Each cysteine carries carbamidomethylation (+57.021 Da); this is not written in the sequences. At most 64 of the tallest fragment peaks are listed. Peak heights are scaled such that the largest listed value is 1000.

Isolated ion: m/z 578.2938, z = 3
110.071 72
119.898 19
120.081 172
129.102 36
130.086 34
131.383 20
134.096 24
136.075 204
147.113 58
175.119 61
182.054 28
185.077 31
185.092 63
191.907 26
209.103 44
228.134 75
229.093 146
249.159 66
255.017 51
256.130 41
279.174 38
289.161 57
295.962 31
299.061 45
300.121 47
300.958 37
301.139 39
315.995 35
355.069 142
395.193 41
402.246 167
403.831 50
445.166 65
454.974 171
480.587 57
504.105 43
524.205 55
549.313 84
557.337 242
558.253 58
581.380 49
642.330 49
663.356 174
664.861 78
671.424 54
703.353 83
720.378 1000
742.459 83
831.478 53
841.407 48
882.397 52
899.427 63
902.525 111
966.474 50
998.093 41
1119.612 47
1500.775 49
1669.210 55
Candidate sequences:
1. NNSELLNNLGNFINR selected as M+1 [65%]
2. NNSELLN[+0.9840]NLGNFINR [15%]
3. NNSELLNN[+0.9840]LGNFINR [10%]
Peaks accounted for under the best match: Imm-F 120.081, y1 175.119, internal LN 228.134, b2 229.093, y2 289.161, y3 402.246, b4 445.166, y4 549.313, b5 558.253, y5 663.356, y6-NH3 703.353, y6 720.378, b8-NH3 882.397, b8 899.427

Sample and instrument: Species of origin: Homo sapiens. The digestion used trypsin. Fragmentation | HCD.